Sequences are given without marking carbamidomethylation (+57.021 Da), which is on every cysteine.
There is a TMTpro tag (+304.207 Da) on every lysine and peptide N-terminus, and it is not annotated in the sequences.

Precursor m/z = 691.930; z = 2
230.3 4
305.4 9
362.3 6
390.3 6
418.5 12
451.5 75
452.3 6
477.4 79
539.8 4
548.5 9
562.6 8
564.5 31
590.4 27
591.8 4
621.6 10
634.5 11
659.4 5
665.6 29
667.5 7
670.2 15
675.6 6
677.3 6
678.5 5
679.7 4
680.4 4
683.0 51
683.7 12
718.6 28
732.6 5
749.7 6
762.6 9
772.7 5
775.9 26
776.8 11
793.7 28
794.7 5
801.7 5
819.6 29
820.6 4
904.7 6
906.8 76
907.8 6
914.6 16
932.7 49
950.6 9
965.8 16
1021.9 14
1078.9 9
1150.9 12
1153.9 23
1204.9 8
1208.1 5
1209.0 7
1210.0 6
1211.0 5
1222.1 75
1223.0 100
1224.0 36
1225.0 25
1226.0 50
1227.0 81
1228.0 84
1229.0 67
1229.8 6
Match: GDIQTLK (0.98)
Modifications: only the fixed ones
Monoisotopic mass: 1381.8426 Da
Explained intensity: 41%
Stretches of unproven order: none
Annotation:
477.4: b2
906.8: y5
451.5: y1
683.0: precursor-H2O(2+)
932.7: b6
564.5: y2
665.6: y3
819.6: b5
793.7: y4
718.6: b4
590.4: b3
914.6: b6-H2O
1021.9: y6
562.6: a3
452.3: y1+i
907.8: y5+i
362.3: b1
904.7: a6
801.7: b5-H2O
794.7: y4+i
820.6: b5+i

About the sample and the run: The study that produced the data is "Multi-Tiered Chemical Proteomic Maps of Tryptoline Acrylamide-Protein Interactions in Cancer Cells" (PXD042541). The sample was taken from Homo sapiens. The protein sample was treated with trypsin for digestion. The technique used to fragment the peptides was CID. Fragment masses are of low resolution, good to about 0.5 m/z.